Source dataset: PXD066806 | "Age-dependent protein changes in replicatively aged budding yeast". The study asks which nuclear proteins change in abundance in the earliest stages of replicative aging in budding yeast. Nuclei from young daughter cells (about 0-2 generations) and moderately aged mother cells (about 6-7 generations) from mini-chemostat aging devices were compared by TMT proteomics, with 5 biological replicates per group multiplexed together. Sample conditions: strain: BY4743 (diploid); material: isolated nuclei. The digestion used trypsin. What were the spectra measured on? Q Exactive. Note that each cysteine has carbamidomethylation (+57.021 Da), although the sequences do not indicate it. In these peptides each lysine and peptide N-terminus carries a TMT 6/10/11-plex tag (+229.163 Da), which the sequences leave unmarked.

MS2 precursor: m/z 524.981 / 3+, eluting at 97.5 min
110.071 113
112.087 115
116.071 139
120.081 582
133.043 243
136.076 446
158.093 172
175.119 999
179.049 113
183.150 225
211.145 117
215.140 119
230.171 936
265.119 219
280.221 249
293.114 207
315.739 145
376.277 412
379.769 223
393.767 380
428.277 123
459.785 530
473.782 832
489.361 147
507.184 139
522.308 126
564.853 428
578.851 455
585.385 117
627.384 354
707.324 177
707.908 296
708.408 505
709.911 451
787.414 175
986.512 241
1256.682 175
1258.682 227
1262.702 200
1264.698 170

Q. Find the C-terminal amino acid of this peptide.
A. Arginine, symbol R.

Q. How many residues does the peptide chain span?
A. Length: 9 residues.

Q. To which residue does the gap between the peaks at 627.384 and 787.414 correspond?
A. Measured gap 160.030 versus residue mass 160.031: a match to cysteine (C) with carbamidomethylation.

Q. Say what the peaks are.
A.
175.119: y1 +R
627.384: y5
787.414: y6 +C
986.512: y8 +AQ
393.767: b3++ +KAQ
473.782: b4++ +C
522.308: b5++ +P
578.851: b6++ +I
158.093: y1-NH3
112.087: immonium R-NH3
133.043: immonium C(cam)
230.171: tag ion

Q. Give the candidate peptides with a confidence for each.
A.
1) KAQCPIIER - 99%

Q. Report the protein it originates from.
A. Small ribosomal subunit protein uS7 (RPS5, P26783), residues 84 to 92.